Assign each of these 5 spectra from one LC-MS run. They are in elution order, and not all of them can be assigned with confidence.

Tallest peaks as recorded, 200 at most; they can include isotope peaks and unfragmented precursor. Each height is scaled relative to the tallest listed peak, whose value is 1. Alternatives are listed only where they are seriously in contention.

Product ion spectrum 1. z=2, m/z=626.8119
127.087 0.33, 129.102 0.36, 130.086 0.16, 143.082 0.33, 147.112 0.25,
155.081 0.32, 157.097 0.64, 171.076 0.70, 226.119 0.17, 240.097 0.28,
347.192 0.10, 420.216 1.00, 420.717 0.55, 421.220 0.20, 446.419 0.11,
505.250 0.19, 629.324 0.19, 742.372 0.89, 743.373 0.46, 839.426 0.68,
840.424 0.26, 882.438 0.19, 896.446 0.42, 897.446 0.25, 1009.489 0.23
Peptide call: VGSP[+15.9949]GPP[+15.9949]GPQAEK
Probability: 0.75
Peak identities: internal-GP-CO at 127.087; a2 at 129.102; y1-NH3 at 130.086; internal-P[+15.9949]G-CO at 143.082; y1 at 147.112; internal-GP at 155.081; b2 at 157.097; internal-P[+15.9949]G at 171.076; b3-H2O at 226.119; y3 at 347.192; y8++ at 420.216; y8++ M+1 at 420.717; y8++ M+2 at 421.220; y10++ at 505.250; y6 at 629.324; y7 at 742.372; y7 M+1 at 743.373; y8 at 839.426; y8 M+1 at 840.424; y9 at 896.446; y9 M+1 at 897.446; y10 at 1009.489

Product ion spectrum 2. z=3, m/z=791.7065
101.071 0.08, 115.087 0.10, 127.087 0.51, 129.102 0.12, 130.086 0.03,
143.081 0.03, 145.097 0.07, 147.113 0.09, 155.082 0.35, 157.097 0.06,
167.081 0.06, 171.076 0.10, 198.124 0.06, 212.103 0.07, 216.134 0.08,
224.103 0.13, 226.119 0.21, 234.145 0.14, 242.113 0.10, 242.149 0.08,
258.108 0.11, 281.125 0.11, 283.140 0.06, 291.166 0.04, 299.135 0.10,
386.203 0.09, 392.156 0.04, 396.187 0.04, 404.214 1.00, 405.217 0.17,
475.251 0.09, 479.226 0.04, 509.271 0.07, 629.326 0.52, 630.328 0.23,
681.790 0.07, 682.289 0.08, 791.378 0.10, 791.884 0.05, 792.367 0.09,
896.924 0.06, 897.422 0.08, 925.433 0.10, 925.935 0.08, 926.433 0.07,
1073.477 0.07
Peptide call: GPSGPQGP[+15.9949]GGPP[+15.9949]GPKGNSGEPGAP[+15.9949]GSK
Probability: 0.60
Peak identities: immonium Q at 101.071; a2 at 127.087; y1-H2O at 129.102; y1-NH3 at 130.086; internal-GP[+15.9949]-CO at 143.081; y1 at 147.113; b2 at 155.082; internal-GP[+15.9949] at 171.076; internal-PQ-CO at 198.124; internal-GGP at 212.103; y2-H2O at 216.134; b3-H2O at 224.103; internal-PQ at 226.119; y2 at 234.145; b3 at 242.113; internal-P[+15.9949]GS at 258.108; b4-H2O at 281.125; internal-GPQ at 283.140; y3 at 291.166; b4 at 299.135; y4-H2O at 386.203; b5 at 396.187; y4 at 404.214; y4 M+1 at 405.217; y5 at 475.251; y7 at 629.326; y7 M+1 at 630.328; y20++ at 896.924; y20++ M+1 at 897.422; y21++ at 925.433; y21++ M+1 at 925.935; y21++ M+2 at 926.433; y12 at 1073.477

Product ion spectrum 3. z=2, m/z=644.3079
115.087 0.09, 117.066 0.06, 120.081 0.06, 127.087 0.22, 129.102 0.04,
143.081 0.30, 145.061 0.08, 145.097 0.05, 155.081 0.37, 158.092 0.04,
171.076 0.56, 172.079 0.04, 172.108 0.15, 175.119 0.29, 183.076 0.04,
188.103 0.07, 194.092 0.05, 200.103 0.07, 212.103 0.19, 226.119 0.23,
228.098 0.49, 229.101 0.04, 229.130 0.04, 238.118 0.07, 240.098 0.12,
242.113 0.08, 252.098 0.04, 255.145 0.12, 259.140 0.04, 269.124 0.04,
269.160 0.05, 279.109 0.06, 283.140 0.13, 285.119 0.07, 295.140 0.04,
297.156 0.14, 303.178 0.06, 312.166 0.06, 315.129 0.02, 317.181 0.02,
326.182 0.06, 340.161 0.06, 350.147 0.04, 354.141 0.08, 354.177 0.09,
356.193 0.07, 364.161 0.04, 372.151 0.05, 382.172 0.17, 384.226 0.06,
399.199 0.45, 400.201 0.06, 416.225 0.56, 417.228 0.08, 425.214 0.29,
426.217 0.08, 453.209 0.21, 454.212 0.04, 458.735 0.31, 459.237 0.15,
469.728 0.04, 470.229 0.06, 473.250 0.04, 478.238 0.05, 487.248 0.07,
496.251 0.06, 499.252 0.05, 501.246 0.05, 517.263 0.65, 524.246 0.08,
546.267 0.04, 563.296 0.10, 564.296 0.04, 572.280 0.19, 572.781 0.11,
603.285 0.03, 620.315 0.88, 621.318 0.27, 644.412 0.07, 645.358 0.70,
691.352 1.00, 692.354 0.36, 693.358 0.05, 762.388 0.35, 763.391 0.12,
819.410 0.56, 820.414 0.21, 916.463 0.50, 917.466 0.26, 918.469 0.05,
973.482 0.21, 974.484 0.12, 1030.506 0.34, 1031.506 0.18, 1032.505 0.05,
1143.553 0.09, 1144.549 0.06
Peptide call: GSP[+15.9949]GGPGAAGFP[+15.9949]GAR
Probability: 0.75
Peak identities: internal-AA-CO at 115.087; a2 at 117.066; immonium F at 120.081; internal-GP-CO at 127.087; internal-AA at 143.081; b2 at 145.061; internal-GP at 155.081; y1-NH3 at 158.092; internal-P[+15.9949]G at 171.076; internal-P[+15.9949]G M+1 at 172.079; y1 at 175.119; internal-GAA at 200.103; internal-GGP at 212.103; internal-PGA at 226.119; internal-P[+15.9949]GG at 228.098; internal-P[+15.9949]GG M+1 at 229.101; y2-NH3 at 229.130; b3-H2O at 240.098; internal-P[+15.9949]GA at 242.113; internal-GGPG at 269.124; internal-GPGA at 283.140; internal-PGAA at 297.156; y3 at 303.178; b4 at 315.129; b5-H2O at 354.141; internal-PGAAG at 354.177; b5 at 372.151; internal-P[+15.9949]GGPG at 382.172; y4-NH3 at 399.199; y4-NH3 M+1 at 400.201; y4 at 416.225; y4 M+1 at 417.228; internal-P[+15.9949]GGPGA at 453.209; internal-P[+15.9949]GGPGA M+1 at 454.212; y10++ at 458.735; y10++ M+1 at 459.237; y11++ at 487.248; internal-PGAAGF at 501.246; y5-NH3 at 546.267; y5 at 563.296; y5 M+1 at 564.296; y13++ at 572.280; y13++ M+1 at 572.781; y6-NH3 at 603.285; y6 at 620.315; y6 M+1 at 621.318; y7 at 691.352; y7 M+1 at 692.354; y7 M+2 at 693.358; y8 at 762.388; y8 M+1 at 763.391; y9 at 819.410; y9 M+1 at 820.414; y10 at 916.463; y10 M+1 at 917.466; y10 M+2 at 918.469; y11 at 973.482; y11 M+1 at 974.484; y12 at 1030.506; y12 M+1 at 1031.506; y12 M+2 at 1032.505; y13 at 1143.553; y13 M+1 at 1144.549

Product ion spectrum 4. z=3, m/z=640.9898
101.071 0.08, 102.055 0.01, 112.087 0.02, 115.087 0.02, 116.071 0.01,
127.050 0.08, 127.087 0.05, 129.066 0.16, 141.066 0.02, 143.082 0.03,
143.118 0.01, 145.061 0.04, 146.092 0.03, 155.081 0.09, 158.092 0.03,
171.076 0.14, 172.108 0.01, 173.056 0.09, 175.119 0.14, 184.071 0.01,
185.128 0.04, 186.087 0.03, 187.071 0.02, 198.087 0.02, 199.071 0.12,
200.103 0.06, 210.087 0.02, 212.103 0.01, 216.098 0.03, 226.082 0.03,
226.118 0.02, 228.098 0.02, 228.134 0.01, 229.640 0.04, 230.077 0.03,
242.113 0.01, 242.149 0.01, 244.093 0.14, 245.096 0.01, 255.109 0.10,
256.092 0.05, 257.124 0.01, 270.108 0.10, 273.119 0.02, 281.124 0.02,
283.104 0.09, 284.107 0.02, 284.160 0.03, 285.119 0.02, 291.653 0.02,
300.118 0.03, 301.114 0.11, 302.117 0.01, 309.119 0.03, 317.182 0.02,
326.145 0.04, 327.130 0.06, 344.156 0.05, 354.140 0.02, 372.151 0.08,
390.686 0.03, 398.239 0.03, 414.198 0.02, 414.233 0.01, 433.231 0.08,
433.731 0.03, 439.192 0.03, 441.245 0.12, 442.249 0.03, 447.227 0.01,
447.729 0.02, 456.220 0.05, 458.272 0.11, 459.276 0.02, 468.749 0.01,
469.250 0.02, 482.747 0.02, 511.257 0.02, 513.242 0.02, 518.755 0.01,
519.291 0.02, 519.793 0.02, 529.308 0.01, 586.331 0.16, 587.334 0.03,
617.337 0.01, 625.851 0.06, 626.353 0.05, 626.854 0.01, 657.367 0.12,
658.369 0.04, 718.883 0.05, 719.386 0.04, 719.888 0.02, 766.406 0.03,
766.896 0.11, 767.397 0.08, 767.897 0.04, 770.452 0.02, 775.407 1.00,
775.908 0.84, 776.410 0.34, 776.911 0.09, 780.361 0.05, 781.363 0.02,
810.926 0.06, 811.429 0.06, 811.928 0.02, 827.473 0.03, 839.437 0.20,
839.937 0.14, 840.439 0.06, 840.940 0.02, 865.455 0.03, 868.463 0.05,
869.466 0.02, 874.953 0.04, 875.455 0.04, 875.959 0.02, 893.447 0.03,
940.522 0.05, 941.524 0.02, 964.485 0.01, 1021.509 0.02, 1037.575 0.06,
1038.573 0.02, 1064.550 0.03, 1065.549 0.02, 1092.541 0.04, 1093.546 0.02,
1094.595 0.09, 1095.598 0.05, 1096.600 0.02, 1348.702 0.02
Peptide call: GDAGAP[+15.9949]GERGPP[+15.9949]GLAGAP[+15.9949]GLR
Probability: 0.75
Peak identities: internal-AG-CO at 101.071; immonium E at 102.055; immonium R-NH3 at 112.087; internal-GP-CO at 127.087; internal-AG at 129.066; internal-P[+15.9949]G-CO at 143.082; a2 at 145.061; internal-GP at 155.081; y1-NH3 at 158.092; internal-P[+15.9949]G at 171.076; b2 at 173.056; y1 at 175.119; internal-LA at 185.128; internal-DA at 187.071; internal-AGA at 200.103; a3 at 216.098; b3-H2O at 226.082; y4++ at 229.640; internal-GAP[+15.9949] at 242.113; internal-GLA at 242.149; b3 at 244.093; b3 M+1 at 245.096; a4 at 273.119; b4-H2O at 283.104; b4-H2O M+1 at 284.107; internal-P[+15.9949]GL at 284.160; internal-P[+15.9949]GE at 300.118; b4 at 301.114; b4 M+1 at 302.117; a5 at 344.156; b5-H2O at 354.140; b5 at 372.151; y4-NH3 at 441.245; y4-NH3 M+1 at 442.249; internal-P[+15.9949]GER at 456.220; y4 at 458.272; y4 M+1 at 459.276; internal-P[+15.9949]GERG at 513.242; y11++ at 519.291; y11++ M+1 at 519.793; y5 at 529.308; y6 at 586.331; y6 M+1 at 587.334; y13-NH3++ at 617.337; y13++ at 625.851; y13++ M+1 at 626.353; y13++ M+2 at 626.854; y7 at 657.367; y7 M+1 at 658.369; y15++ at 718.883; y15++ M+1 at 719.386; y15++ M+2 at 719.888; y16-H2O++ at 766.406; y16-NH3++ at 766.896; y16-NH3++ M+1 at 767.397; y16-NH3++ M+2 at 767.897; y8 at 770.452; y16++ at 775.407; y16++ M+1 at 775.908; y16++ M+2 at 776.410; y16++ M+3 at 776.911; b18-NH3++ at 780.361; y17++ at 810.926; y17++ M+1 at 811.429; y17++ M+2 at 811.928; y9 at 827.473; y18++ at 839.437; y18++ M+1 at 839.937; y18++ M+2 at 840.439; y18++ M+3 at 840.940; y19++ at 874.953; y19++ M+1 at 875.455; y19++ M+2 at 875.959; y10 at 940.522; y10 M+1 at 941.524; y11 at 1037.575; y11 M+1 at 1038.573; y12 at 1094.595; y12 M+1 at 1095.598; y12 M+2 at 1096.600

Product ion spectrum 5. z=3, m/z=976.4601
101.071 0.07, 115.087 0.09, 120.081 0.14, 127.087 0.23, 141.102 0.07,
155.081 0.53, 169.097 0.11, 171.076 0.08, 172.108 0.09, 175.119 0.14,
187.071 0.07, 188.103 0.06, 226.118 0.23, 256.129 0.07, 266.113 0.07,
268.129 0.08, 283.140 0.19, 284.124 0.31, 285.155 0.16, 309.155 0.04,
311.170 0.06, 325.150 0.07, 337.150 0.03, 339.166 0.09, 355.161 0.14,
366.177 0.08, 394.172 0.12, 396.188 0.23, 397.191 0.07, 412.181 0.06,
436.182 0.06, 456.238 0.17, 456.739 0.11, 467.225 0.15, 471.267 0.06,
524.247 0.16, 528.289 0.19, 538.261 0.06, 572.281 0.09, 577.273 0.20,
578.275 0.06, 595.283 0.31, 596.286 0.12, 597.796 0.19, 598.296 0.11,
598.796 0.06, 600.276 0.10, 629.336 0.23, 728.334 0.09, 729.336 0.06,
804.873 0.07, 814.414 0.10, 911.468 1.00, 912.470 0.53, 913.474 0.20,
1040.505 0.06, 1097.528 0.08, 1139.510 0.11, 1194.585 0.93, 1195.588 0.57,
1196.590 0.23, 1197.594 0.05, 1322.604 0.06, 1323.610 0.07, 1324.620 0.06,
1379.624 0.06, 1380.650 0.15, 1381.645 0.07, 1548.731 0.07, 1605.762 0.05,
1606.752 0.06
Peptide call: GPP[+15.9949]GAAGAP[+15.9949]GPQGFQGPAGEPGEPGQTGPAGAR
Probability: 0.60
Competing matches: GP[+15.9949]PGAAGAP[+15.9949]GPQGFQGPAGEPGEPGQTGPAGAR, probability 0.05
The peaks do not settle the modification site.
Peak identities (first sequence): immonium Q at 101.071; immonium F at 120.081; a2 at 127.087; internal-PA-CO at 141.102; b2 at 155.081; internal-PA at 169.097; internal-P[+15.9949]G at 171.076; y1 at 175.119; internal-GE at 187.071; internal-PQ at 226.118; internal-TGP at 256.129; internal-GEP-H2O at 266.113; b3 at 268.129; internal-GPQ at 283.140; internal-GEP at 284.124; b4 at 325.150; internal-PP[+15.9949]GA at 339.166; internal-PAGE at 355.161; b5 at 396.188; b5 M+1 at 397.191; internal-EPGQ at 412.181; y10++ at 456.238; y10++ M+1 at 456.739; b6 at 467.225; y5 at 471.267; b7 at 524.247; y6 at 528.289; internal-PGQTGP at 538.261; b8-H2O at 577.273; b8-H2O M+1 at 578.275; b8 at 595.283; b8 M+1 at 596.286; y13++ at 597.796; y13++ M+1 at 598.296; y13++ M+2 at 598.796; internal-P[+15.9949]GPQGF at 600.276; y7 at 629.336; y9 at 814.414; y10 at 911.468; y10 M+1 at 912.470; y10 M+2 at 913.474; y11 at 1040.505; y12 at 1097.528; y13 at 1194.585; y13 M+1 at 1195.588; y13 M+2 at 1196.590; y13 M+3 at 1197.594; b15 at 1322.604; b15 M+1 at 1323.610; b15 M+2 at 1324.620; b16 at 1379.624; y15 at 1380.650; y15 M+1 at 1381.645; y17 at 1548.731; y18 at 1605.762; y18 M+1 at 1606.752

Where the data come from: The biological material was derived from Homo sapiens. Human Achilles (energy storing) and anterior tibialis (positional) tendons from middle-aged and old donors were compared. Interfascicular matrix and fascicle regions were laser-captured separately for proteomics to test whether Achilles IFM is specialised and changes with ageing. Laser capture microdissection of IFM or fascicle from 8 µm longitudinal sections, in-solution tryptic digestion, nanoLC (Ultimate 3000) on Q Exactive Orbitrap MS/MS. Experimental condition: material: Achilles tendon; extract: interfascicular matrix (laser capture). Proteins were cut into peptides with trypsin. Analysis was carried out on Q Exactive.